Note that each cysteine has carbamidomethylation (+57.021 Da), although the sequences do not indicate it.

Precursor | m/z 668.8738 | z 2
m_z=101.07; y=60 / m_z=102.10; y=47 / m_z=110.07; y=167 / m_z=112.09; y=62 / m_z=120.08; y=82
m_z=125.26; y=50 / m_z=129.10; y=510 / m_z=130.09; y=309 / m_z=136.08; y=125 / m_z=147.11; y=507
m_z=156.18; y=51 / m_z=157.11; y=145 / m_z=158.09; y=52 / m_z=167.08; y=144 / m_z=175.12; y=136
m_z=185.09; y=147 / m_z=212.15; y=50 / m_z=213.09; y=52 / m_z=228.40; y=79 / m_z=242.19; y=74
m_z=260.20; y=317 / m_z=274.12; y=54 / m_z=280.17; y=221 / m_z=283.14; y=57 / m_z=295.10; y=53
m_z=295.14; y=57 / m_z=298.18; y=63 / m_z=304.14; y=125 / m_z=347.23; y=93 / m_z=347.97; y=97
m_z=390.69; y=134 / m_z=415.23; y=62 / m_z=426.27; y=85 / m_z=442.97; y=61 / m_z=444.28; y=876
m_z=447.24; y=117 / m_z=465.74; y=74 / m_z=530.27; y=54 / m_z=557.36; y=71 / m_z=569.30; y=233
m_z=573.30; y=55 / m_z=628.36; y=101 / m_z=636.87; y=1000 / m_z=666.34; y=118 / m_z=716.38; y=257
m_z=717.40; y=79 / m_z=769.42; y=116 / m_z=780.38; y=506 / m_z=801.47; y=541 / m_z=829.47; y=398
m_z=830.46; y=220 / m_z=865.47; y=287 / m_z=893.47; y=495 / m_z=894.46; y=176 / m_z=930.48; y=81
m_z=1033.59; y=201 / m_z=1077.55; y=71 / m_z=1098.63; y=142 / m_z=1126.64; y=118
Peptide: RM(ox)PPPANLPSLK
ID confidence: 0.99
Modified residues: oxidation on M2
Molecular formula: C59H101N17O16S
Mass error: -0.2 ppm
Intensity explained: 67%
Bonds covered: 7 of 11
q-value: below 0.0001
Observed mass: 1335.733 Da
Order not fixed by the main ion series: R1-M2, P3-A6
Ions assigned: [(112.09, "imm. R-17"), (129.10, "y1-18"), (130.09, "y1-17"), (147.11, "y1"), (242.19, "y2-18"), (260.20, "y2"), (280.17, "internal LPS-18"), (283.14, "internal PAN"), (298.18, "internal LPS"), (304.14, "b2"), (347.23, "y3"), (390.69, "b7^2+"), (426.27, "y4-18"), (444.28, "y4"), (447.24, "b8^2+"), (530.27, "b10-18^2+"), (557.36, "y5"), (636.87, "precursor-64^2+"), (666.34, "b6"), (716.38, "b7-64"), (780.38, "b7"), (829.47, "b8-64"), (865.47, "a8"), (893.47, "b8"), (1033.59, "y10"), (1077.55, "b10"), (1126.64, "b11-64")]

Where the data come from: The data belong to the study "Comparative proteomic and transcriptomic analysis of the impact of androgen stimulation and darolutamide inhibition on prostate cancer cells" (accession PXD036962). Source species: Homo sapiens. Experimental condition: strain: VCaP; material: prostate cancer cell line. Protein cleavage by trypsin. The fragmentation method was HCD, and the measurements were made on Q Exactive Plus.